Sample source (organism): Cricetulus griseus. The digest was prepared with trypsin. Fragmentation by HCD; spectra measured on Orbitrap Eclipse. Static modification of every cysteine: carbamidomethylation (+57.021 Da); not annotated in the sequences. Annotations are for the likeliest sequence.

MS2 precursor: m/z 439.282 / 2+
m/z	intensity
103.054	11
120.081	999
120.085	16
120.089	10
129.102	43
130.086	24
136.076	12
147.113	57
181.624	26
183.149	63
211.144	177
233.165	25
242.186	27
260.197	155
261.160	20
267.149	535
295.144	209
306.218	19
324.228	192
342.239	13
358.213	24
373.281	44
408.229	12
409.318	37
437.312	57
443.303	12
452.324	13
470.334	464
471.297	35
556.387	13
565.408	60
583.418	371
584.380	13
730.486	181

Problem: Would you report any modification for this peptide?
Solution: No modification to report.

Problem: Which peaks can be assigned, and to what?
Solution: 147.113 -> y1 +K | 260.197 -> y2 +L | 373.281 -> y3 +L | 470.334 -> y4 +P | 583.418 -> y5 +L | 730.486 -> y6 +F | 295.144 -> b2 +FF | 408.229 -> b3 +L | 129.102 -> y1-H2O | 130.086 -> y1-NH3 | 242.186 -> y2-H2O | 452.324 -> y4-H2O | 267.149 -> a2 | 183.149 -> int LP-CO | 211.144 -> int LP | 233.165 -> int FL-CO | 261.160 -> int FL | 324.228 -> int LPL | 358.213 -> int FLP | 437.312 -> int LPLL | 471.297 -> int FLPL | 120.081 -> imm F

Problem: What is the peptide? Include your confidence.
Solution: FFLPLLK, 90%

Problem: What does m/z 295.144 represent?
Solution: Assignment for m/z 295.144: b2, i.e. the first 2 residues (FF), charge 1+.

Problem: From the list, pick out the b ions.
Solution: b2 and b3.

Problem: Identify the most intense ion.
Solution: The peak at m/z 120.081 belongs to imm F, i.e. the immonium ion of phenylalanine.